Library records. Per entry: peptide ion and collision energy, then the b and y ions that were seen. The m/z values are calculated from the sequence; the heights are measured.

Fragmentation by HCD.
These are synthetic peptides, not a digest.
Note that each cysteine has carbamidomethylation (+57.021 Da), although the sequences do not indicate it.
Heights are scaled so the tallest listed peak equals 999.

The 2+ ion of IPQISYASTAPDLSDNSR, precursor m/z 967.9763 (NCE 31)
mz[175.119]=78 (y1)
mz[211.144]=132 (b2)
mz[262.151]=22 (y2)
mz[339.203]=999 (b3)
mz[376.194]=420 (y3)
mz[452.287]=202 (b4)
mz[491.221]=79 (y4)
mz[539.319]=102 (b5)
mz[578.253]=137 (y5)
mz[691.337]=476 (y6)
mz[773.419]=75 (b7)
mz[806.364]=27 (y7)
mz[903.417]=962 (y8)
mz[911.434]=286 (y17²⁺)
mz[974.454]=450 (y9)
mz[1032.536]=35 (b10)
mz[1075.501]=357 (y10)
mz[1162.533]=697 (y11)
mz[1233.571]=659 (y12)
mz[1396.634]=392 (y13)
mz[1483.666]=770 (y14)
mz[1596.750]=216 (y15)
mz[1724.809]=54 (y16)

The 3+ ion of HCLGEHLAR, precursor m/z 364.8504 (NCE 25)
mz[175.119]=171 (y1)
mz[206.094]=4 (b3²⁺)
mz[234.605]=19 (b4²⁺)
mz[246.156]=479 (y2)
mz[248.653]=575 (y4²⁺)
mz[298.097]=284 (b2)
mz[313.174]=41 (y5²⁺)
mz[341.685]=164 (y6²⁺)
mz[359.240]=999 (y3)
mz[367.656]=538 (b6²⁺)
mz[398.227]=268 (y7²⁺)
mz[411.181]=66 (b3)
mz[424.198]=49 (b7²⁺)
mz[459.716]=23 (b8²⁺)
mz[468.202]=170 (b4)
mz[478.243]=485 (y8²⁺)
mz[496.299]=309 (y4)
mz[597.245]=571 (b5)
mz[625.342]=53 (y5)
mz[682.363]=413 (y6)
mz[734.304]=64 (b6)
mz[795.447]=33 (y7)

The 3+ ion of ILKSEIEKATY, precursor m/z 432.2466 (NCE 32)
mz[182.081]=999 (y1)
mz[227.175]=153 (b2)
mz[283.129]=613 (y2)
mz[354.166]=56 (y3)
mz[355.270]=32 (b3)
mz[482.261]=634 (y4)
mz[506.806]=21 (b9²⁺)
mz[534.782]=919 (y9²⁺)
mz[571.345]=332 (b5)
mz[591.324]=465 (y10²⁺)
mz[611.304]=623 (y5)
mz[684.429]=54 (b6)
mz[724.388]=222 (y6)
mz[813.472]=54 (b7)
mz[853.430]=129 (y7)
mz[940.462]=866 (y8)
mz[1068.557]=54 (y9)

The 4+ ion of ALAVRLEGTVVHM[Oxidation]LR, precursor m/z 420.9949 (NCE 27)
mz[175.119]=44 (y1)
mz[185.128]=148 (b2)
mz[256.166]=17 (b3)
mz[286.652]=78 (y4²⁺)
mz[288.203]=23 (y2)
mz[336.187]=55 (y5²⁺)
mz[385.721]=26 (y6²⁺)
mz[435.238]=58 (y3)
mz[436.245]=10 (y7²⁺)
mz[442.915]=21 (y11³⁺)
mz[464.755]=10 (y8²⁺)
mz[475.938]=92 (y12³⁺)
mz[499.617]=999 (y13³⁺)
mz[537.312]=134 (y14³⁺)
mz[572.297]=185 (y4)
mz[671.366]=82 (y5)

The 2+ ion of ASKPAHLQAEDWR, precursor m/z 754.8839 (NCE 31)
mz[159.076]=9 (b2)
mz[175.119]=55 (y1)
mz[287.171]=20 (b3)
mz[361.198]=999 (y2)
mz[384.224]=20 (b4)
mz[455.261]=11 (b5)
mz[476.225]=48 (y3)
mz[527.757]=139 (y8²⁺)
mz[563.275]=31 (y9²⁺)
mz[592.320]=48 (b6)
mz[605.268]=18 (y4)
mz[611.802]=332 (y10²⁺)
mz[675.849]=89 (y11²⁺)
mz[676.305]=105 (y5)
mz[705.404]=31 (b7)
mz[719.365]=25 (y12²⁺)
mz[804.363]=162 (y6)
mz[833.463]=22 (b8)
mz[917.448]=230 (y7)
mz[1033.542]=18 (b10)
mz[1054.506]=143 (y8)
mz[1125.544]=82 (y9)
mz[1148.569]=171 (b11)
mz[1222.596]=436 (y10)

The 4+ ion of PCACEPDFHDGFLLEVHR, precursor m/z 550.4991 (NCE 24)
mz[156.593]=38 (y2²⁺)
mz[175.119]=122 (y1)
mz[206.127]=135 (y3²⁺)
mz[258.091]=154 (b2)
mz[270.648]=125 (y4²⁺)
mz[312.178]=295 (y2)
mz[327.190]=234 (y5²⁺)
mz[329.128]=74 (b3)
mz[383.732]=43 (y6²⁺)
mz[408.216]=46 (y10³⁺)
mz[411.246]=545 (y3)
mz[457.239]=441 (y11³⁺)
mz[485.777]=31 (y8²⁺)
mz[489.158]=88 (b4)
mz[527.932]=250 (y13³⁺)
mz[540.289]=999 (y4)
mz[543.291]=130 (y9²⁺)
mz[557.708]=47 (b9²⁺)
mz[611.820]=94 (y10²⁺)
mz[615.221]=58 (b10²⁺)
mz[618.201]=214 (b5)
mz[624.290]=28 (y15³⁺)
mz[643.732]=126 (b11²⁺)
mz[647.969]=100 (y16³⁺)
mz[653.373]=344 (y5)
mz[685.354]=104 (y11²⁺)
mz[701.312]=125 (y17³⁺)
mz[717.266]=770 (b12²⁺)
mz[742.868]=39 (y12²⁺)
mz[773.808]=781 (b13²⁺)
mz[791.394]=229 (y13²⁺)
mz[830.281]=185 (b7)
mz[855.915]=51 (y14²⁺)
mz[894.871]=132 (b15²⁺)
mz[935.931]=45 (y15²⁺)
mz[977.349]=42 (b8)

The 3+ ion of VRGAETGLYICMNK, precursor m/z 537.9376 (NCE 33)
mz[147.113]=261 (y1)
mz[261.156]=193 (y2)
mz[333.159]=51 (y5²⁺)
mz[336.177]=51 (b7²⁺)
mz[384.235]=33 (b4)
mz[392.196]=128 (y3)
mz[414.691]=49 (y6²⁺)
mz[513.278]=142 (b5)
mz[552.227]=667 (y4)
mz[614.789]=26 (y10²⁺)
mz[665.311]=546 (y5)
mz[671.347]=999 (b7)
mz[784.431]=637 (b8)
mz[828.374]=441 (y6)
mz[941.458]=36 (y7)
mz[947.495]=219 (b9)
mz[998.480]=20 (y8)
mz[1060.579]=41 (b10)

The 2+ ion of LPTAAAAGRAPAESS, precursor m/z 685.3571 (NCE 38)
mz[106.050]=123 (y1)
mz[193.082]=241 (y2)
mz[211.144]=617 (b2)
mz[312.192]=384 (b3)
mz[322.124]=45 (y3)
mz[383.229]=251 (b4)
mz[393.162]=12 (y4)
mz[405.235]=11 (b9²⁺)
mz[440.754]=11 (b10²⁺)
mz[454.266]=120 (b5)
mz[490.214]=363 (y5)
mz[525.303]=52 (b6)
mz[561.251]=105 (y6)
mz[589.320]=8 (b13²⁺)
mz[596.340]=18 (b7)
mz[628.815]=35 (y14²⁺)
mz[717.353]=47 (y7)
mz[774.374]=455 (y8)
mz[809.463]=57 (b9)
mz[845.411]=694 (y9)
mz[880.500]=31 (b10)
mz[916.448]=999 (y10)
mz[987.485]=869 (y11)
mz[1048.590]=19 (b12)
mz[1058.522]=774 (y12)
mz[1159.570]=785 (y13)
mz[1177.632]=35 (b13)
mz[1256.623]=122 (y14)